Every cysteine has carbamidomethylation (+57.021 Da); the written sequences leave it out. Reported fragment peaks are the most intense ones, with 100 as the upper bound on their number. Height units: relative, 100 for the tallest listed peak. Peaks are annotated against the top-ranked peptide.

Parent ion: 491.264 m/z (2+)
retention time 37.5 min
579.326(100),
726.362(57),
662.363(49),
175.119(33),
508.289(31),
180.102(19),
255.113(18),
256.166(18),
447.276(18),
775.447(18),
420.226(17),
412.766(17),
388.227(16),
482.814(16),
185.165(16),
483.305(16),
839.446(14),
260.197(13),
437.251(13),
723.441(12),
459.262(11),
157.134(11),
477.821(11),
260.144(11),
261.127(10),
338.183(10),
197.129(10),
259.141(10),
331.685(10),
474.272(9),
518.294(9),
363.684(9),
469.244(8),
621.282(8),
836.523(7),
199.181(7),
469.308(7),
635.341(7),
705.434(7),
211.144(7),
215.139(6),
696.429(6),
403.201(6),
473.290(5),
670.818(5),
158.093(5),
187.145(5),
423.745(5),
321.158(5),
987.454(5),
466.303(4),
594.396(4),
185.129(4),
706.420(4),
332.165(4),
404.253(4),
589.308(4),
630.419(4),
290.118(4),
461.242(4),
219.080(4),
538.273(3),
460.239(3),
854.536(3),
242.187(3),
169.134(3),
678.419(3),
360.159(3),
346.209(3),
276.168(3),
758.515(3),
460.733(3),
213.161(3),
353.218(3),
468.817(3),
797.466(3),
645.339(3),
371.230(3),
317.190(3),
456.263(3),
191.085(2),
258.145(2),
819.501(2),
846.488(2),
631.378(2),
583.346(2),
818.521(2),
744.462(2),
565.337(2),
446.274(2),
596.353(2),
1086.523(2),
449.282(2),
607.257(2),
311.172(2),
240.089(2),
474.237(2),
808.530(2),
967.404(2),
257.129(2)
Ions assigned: 175.119 is y1 +R | 338.183 is y2 +Y | 437.251 is y3 +V | 508.289 is y4 +A | 579.326 is y5 +A | 726.362 is y6 +M(+15.99) | 363.684 is y6^2 | 839.446 is y7 +L | 420.226 is y7^2 | 256.166 is b3 +AAL | 403.201 is b4 +M(+15.99) | 474.237 is b5 +A | 158.093 is y1-NH3 | 321.158 is y2-NH3 | 662.363 is y6-CH4SO | 331.685 is y6-CH4SO^2 | 775.447 is y7-CH4SO | 388.227 is y7-CH4SO^2 | 846.488 is y8-CH4SO | 459.262 is parent-CH4SO^2 | 290.118 is internal-M(+15.99)AA | 332.165 is internal-ALM(+15.99)
Possible sequences:
  AALM(+15.99)AAVYR [0.99]
Chemical formula: C43H72N12O12S; Share of listed intensity explained: 49%; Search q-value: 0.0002; Organism: Chlamydomonas reinhardtii; Observed mass: 980.513 Da

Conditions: Taxon: Chlamydomonas reinhardtii. Digestion of the proteins employed trypsin. Mass spectrometer used: Orbitrap Exploris 480.